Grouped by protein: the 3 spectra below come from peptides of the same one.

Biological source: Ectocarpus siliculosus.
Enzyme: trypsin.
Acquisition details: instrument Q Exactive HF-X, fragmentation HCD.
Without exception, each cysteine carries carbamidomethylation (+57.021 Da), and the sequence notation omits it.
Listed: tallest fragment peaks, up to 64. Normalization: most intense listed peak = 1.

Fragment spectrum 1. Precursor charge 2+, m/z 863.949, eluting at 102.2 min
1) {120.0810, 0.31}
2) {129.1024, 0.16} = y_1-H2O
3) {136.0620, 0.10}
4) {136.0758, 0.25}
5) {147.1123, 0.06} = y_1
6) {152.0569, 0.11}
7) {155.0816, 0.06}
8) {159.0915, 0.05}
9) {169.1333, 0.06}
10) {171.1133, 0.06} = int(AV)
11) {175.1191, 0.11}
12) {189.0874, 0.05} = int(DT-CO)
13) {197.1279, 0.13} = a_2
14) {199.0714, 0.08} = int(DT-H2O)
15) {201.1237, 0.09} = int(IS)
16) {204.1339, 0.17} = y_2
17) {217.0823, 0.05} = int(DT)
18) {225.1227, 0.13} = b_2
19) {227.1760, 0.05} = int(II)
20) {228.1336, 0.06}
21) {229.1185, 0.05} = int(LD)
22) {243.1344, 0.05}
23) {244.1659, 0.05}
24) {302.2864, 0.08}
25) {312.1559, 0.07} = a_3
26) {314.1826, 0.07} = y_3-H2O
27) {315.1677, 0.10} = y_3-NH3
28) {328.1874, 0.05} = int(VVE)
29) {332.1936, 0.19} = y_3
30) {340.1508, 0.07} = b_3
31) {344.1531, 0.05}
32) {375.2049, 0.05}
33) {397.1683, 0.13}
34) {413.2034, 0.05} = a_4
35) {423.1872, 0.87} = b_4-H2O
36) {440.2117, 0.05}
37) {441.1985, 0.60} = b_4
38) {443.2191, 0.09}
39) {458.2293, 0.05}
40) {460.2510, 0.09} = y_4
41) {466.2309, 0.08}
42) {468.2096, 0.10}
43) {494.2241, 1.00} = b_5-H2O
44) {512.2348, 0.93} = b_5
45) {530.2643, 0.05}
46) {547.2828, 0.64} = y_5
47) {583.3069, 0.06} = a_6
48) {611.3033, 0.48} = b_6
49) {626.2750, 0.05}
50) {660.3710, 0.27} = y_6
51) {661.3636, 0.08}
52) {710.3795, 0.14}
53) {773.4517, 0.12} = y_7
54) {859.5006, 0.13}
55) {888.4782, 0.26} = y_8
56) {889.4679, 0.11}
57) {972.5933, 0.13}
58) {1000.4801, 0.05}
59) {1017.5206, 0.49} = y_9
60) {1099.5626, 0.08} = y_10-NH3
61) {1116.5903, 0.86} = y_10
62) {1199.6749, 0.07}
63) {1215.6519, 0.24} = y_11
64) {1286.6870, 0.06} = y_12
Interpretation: [Gln->pyro-Glu]-QLDTAVVEDIISQQGK
Posterior probability: 99%
Alternative assignments: none

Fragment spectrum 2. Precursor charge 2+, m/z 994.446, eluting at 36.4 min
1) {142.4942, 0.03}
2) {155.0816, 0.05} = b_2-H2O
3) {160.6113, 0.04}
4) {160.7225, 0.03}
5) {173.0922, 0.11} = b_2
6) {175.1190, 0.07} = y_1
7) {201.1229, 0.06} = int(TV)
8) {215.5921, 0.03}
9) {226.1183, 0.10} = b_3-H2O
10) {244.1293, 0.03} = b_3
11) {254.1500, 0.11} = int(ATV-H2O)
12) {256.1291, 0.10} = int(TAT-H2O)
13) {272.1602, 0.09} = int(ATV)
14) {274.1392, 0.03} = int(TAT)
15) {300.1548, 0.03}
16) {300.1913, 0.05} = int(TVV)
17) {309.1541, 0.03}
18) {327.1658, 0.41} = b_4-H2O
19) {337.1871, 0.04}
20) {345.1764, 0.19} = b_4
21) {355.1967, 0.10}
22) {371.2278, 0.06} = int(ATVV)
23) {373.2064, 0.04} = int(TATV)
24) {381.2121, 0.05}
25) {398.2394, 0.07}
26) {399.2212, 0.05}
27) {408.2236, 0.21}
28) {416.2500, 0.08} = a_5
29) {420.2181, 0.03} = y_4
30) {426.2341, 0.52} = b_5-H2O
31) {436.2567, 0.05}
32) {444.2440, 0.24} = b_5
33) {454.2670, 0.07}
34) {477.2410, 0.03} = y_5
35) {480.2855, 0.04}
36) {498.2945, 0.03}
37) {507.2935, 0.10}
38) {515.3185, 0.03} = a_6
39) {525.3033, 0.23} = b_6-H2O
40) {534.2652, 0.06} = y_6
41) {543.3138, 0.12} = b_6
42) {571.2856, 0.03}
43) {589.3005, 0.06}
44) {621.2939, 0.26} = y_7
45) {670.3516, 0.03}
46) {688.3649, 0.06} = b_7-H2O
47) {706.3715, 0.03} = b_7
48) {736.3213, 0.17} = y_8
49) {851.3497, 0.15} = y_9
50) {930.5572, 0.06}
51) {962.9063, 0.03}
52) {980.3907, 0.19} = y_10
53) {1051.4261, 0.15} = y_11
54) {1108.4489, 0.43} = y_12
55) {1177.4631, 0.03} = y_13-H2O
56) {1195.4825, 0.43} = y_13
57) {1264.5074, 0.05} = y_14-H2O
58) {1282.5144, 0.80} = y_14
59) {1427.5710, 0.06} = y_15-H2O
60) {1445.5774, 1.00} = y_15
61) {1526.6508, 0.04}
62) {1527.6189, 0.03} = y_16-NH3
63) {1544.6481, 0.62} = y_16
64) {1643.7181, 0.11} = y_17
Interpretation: ATATVVYSSGAEDDSGGSSAR
Posterior probability: 99%
Alternative assignments: none

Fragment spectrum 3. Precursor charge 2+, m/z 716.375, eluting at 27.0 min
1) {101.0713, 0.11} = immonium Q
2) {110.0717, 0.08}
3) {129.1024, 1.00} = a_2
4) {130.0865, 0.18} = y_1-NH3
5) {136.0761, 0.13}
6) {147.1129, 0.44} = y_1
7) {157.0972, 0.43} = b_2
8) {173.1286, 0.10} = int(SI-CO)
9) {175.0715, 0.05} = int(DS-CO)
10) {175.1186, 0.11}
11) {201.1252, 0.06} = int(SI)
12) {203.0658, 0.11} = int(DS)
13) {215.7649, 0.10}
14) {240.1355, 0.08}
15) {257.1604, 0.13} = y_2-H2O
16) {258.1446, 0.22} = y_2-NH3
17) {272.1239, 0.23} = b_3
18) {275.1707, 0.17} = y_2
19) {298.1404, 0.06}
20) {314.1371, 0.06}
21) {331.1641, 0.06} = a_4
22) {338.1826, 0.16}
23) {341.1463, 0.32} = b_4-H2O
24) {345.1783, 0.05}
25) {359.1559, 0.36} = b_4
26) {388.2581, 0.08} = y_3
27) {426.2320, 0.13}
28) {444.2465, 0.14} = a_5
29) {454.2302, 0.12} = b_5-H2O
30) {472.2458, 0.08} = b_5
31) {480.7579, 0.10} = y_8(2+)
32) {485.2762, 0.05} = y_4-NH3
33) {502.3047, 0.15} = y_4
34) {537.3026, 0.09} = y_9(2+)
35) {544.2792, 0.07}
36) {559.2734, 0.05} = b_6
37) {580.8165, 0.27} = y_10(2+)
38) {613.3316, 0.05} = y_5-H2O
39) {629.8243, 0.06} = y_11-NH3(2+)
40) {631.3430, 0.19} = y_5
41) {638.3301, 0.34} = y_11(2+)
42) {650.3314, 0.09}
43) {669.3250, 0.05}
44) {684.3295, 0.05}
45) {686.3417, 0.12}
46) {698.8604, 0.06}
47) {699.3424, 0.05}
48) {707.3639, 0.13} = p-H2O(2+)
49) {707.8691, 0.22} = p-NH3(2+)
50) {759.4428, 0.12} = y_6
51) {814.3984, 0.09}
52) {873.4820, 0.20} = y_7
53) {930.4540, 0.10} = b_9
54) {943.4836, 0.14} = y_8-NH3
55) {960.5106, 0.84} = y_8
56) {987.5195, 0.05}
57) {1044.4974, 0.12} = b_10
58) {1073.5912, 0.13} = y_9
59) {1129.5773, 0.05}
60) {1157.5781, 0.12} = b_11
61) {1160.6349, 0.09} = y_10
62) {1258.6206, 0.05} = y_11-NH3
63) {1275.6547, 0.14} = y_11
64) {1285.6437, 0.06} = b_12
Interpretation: GVDSISNKENLQK
Posterior probability: 99%
Alternative assignments: none

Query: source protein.
Similar to Mucin-1 (MUC-1) (Polymorphic epithelial mucin) (PEM) (PEMT) (Episialin) (Tumor-associated mucin) (Carcinoma-associated mucin) (Tumor-associated epithelial membrane antigen) (EMA) (Esi_0067_0021, D7G5P7).

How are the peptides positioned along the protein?
ATATVVYSSGAEDDSGGSSAR (813-833), GVDSISNKENLQK (834-846), QLDTAVVEDIISQQGK (966-981).

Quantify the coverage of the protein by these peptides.
In residues: 50 of 1196, or 4%.